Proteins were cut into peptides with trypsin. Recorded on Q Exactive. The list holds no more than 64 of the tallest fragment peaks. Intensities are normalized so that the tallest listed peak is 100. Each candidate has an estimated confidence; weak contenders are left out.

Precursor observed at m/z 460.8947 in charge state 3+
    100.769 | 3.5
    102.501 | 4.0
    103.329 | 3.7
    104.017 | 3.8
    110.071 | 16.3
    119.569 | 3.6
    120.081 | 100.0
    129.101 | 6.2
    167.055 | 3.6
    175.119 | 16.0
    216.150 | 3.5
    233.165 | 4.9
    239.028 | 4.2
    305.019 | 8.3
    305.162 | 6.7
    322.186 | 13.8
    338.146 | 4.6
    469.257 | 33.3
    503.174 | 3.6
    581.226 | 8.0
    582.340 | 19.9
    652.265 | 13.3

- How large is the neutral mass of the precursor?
  1379.662 Da, from (m/z − 1.00728) × 3.

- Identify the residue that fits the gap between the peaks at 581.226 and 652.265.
  It works out to 71.039, which fits alanine (A) (residue mass 71.037).

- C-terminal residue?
  The residue is arginine (R).

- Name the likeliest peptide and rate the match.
  AEHQDAFLFFR (99%)

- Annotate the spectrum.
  {"110.071": "imm(H)", "120.081": "imm(F)", "175.119": "y1", "305.162": "y2-NH3", "322.186": "y2", "338.146": "b3", "469.257": "y3", "581.226": "b5", "582.340": "y4", "652.265": "b6"}